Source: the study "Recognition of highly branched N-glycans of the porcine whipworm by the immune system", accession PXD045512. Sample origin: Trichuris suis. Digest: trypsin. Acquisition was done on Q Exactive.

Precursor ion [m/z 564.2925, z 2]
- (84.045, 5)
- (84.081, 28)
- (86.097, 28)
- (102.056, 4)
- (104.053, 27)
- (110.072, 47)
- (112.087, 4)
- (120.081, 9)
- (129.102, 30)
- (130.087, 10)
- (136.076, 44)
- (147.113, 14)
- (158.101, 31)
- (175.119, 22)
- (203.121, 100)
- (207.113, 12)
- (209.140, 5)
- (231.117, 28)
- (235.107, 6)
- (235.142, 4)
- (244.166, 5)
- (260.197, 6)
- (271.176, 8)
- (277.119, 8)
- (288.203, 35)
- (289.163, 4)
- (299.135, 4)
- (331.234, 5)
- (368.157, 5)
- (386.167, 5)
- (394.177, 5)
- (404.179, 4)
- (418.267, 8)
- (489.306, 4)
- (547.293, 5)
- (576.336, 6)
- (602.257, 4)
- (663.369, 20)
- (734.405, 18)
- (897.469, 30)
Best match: MVYASSASAIK
Confidence: confident
Not ruled out: none
Calculated mass: 1126.5692 Da; Precursor mass error: +1.1 ppm; Bonds covered: 9 of 10; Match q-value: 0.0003; Protein match: ADF-H domain-containing protein (M513_13705, A0A085LKC4); Location: 192-202; Neutral mass: 1126.570 Da; Residues whose order the peaks leave open: M1-V2
Interpreted peaks:
ion	m/z
y1	147.113
y2	260.197
y3	331.234
y4	418.267
y5	489.306
y6	576.336
y7	663.369
y8	734.405
y9	897.469
b2	231.117
b3	394.177
y1-H2O	129.102
y1-NH3	130.087
a2	203.121
int(YA-CO)	207.113
int(YA)	235.107
immonium K-NH3	84.081
immonium L/I	86.097
immonium M	104.053
immonium Y	136.076